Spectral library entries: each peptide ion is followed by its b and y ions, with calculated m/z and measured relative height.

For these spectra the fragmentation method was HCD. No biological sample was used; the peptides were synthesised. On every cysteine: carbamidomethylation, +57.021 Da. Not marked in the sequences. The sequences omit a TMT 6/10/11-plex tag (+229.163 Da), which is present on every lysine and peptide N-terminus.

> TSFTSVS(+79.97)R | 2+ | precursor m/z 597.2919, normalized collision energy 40
    m/z = 175.119, h = 649, ann = y1
    m/z = 331.218, h = 579, ann = b1
    m/z = 418.250, h = 629, ann = b2
    m/z = 565.318, h = 999, ann = b3
    m/z = 666.366, h = 929, ann = b4
    m/z = 753.398, h = 809, ann = b5
    m/z = 852.466, h = 110, ann = b6

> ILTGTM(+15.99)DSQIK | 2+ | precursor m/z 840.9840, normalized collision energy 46
    m/z = 343.254, h = 999, ann = b1
    m/z = 376.276, h = 569, ann = y1
    m/z = 456.338, h = 410, ann = b2
    m/z = 489.360, h = 250, ann = y2
    m/z = 557.386, h = 170, ann = b3
    m/z = 614.407, h = 120, ann = b4
    m/z = 617.418, h = 90, ann = y3
    m/z = 704.450, h = 230, ann = y4
    m/z = 715.455, h = 90, ann = b5
    m/z = 819.477, h = 50, ann = y5

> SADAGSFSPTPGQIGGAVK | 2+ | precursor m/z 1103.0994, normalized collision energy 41
    m/z = 317.202, h = 270, ann = b1
    m/z = 376.276, h = 609, ann = y1
    m/z = 388.239, h = 190, ann = b2
    m/z = 475.344, h = 210, ann = y2
    m/z = 503.266, h = 999, ann = b3
    m/z = 546.381, h = 60, ann = y3
    m/z = 574.303, h = 200, ann = b4
    m/z = 603.403, h = 120, ann = y4
    m/z = 631.325, h = 260, ann = b5
    m/z = 660.424, h = 440, ann = y5
    m/z = 718.357, h = 350, ann = b6
    m/z = 773.508, h = 140, ann = y6
    m/z = 865.425, h = 250, ann = b7
    m/z = 901.567, h = 30, ann = y7
    m/z = 952.457, h = 220, ann = b8
    m/z = 1055.641, h = 210, ann = y9
    m/z = 1150.558, h = 60, ann = b10
    m/z = 1253.741, h = 40, ann = y11

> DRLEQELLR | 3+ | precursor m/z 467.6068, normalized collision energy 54
    m/z = 175.119, h = 999, ann = y1
    m/z = 251.153, h = 270, ann = b2++
    m/z = 288.203, h = 170, ann = y2
    m/z = 307.695, h = 30, ann = b3++
    m/z = 345.197, h = 430, ann = b1
    m/z = 372.216, h = 260, ann = b4++
    m/z = 401.287, h = 130, ann = y3
    m/z = 436.245, h = 70, ann = b5++
    m/z = 500.767, h = 10, ann = b6++
    m/z = 501.298, h = 30, ann = b2
    m/z = 530.330, h = 40, ann = y4
    m/z = 658.388, h = 30, ann = y5
    m/z = 743.425, h = 40, ann = b4
    m/z = 787.431, h = 20, ann = y6
    m/z = 871.484, h = 20, ann = b5